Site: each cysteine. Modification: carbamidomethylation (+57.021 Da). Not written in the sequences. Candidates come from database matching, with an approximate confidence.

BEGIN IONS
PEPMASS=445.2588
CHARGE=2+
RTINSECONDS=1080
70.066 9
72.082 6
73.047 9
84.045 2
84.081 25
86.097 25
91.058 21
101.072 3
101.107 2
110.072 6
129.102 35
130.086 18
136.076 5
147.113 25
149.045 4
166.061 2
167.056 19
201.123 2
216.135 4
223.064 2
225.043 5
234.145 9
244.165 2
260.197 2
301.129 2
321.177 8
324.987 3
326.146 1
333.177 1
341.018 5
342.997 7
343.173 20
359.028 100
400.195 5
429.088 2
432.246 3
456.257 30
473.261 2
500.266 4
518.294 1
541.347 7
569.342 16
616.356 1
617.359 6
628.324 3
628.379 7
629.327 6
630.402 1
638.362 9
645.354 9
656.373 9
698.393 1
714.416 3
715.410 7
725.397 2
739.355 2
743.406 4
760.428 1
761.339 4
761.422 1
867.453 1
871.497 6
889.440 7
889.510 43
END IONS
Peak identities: 147.113 is y1 +K, 234.145 is y2 +S, 321.177 is y3 +S, 343.173 is b3 +RAD, 456.257 is b4 +I, 569.342 is b5 +I, 656.373 is b6 +S, 743.406 is b7 +S, 129.102 is y1-18, 130.086 is y1-17, 216.135 is y2-18, 326.146 is b3-17, 638.362 is b6-18, 725.397 is b7-18, 541.347 is a5, 628.379 is a6, 715.410 is a7, 889.510 is precursor, 84.081 is imm(K-17), 86.097 is imm(L/I), 101.107 is imm(K)
Putative IDs:
#1 RADIISSK [98%]
Formula: C37H68N12O13
Calculated monoisotopic mass: 888.5029 Da
Error: +0.2 ppm
Cleavages seen: 5 of 7
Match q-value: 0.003
Neutral mass: 888.503 Da
Order not shown by the fragments: R1-D3

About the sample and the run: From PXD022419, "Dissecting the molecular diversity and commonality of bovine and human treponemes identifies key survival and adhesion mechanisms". Experimental condition: organism: Treponema phagedenis; material: cell pellet. Enzymatic digestion was performed using trypsin. Instrument | Q Exactive.